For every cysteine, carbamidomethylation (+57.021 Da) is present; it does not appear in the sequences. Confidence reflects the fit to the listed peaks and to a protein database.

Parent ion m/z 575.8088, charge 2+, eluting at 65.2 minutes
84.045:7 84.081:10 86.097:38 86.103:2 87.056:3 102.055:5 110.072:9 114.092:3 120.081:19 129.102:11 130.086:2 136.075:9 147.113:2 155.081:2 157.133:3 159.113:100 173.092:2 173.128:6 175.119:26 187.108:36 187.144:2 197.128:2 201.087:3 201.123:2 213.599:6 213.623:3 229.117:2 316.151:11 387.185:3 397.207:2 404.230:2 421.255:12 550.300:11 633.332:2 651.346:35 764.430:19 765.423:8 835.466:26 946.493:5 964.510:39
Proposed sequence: SVEALTEFVR, probability 99%
Modified residues: none
Theoretical neutral mass: 1149.6030 Da
Precursor error: +0.1 ppm
Matched intensity: 83%
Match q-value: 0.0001
Order taken from the database: S1-V2, F8-V9
Annotation:
84.045 7 Imm-E-H2O
84.081 10 n/a
86.097 38 Imm-L/I
86.103 2 n/a
87.056 3 n/a
102.055 5 Imm-E
110.072 9 n/a
114.092 3 n/a
120.081 19 Imm-F
129.102 11 n/a
130.086 2 n/a
136.075 9 n/a
147.113 2 n/a
155.081 2 n/a
157.133 3 n/a
159.113 100 a2
173.092 2 int(EA-CO)
173.128 6 n/a
175.119 26 y1
187.108 36 b2
187.144 2 n/a
197.128 2 n/a
201.087 3 int(EA)
201.123 2 int(VE-CO)
213.599 6 n/a
213.623 3 n/a
229.117 2 int(VE)
316.151 11 b3
387.185 3 b4
397.207 2 n/a
404.230 2 y3-NH3
421.255 12 y3
550.300 11 y4
633.332 2 y5-H2O
651.346 35 y5
764.430 19 y6
765.423 8 n/a
835.466 26 y7
946.493 5 y8-H2O
964.510 39 y8

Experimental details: Taxon: Dreissena polymorpha. Cleaved with trypsin. Instrument used: Q Exactive HF.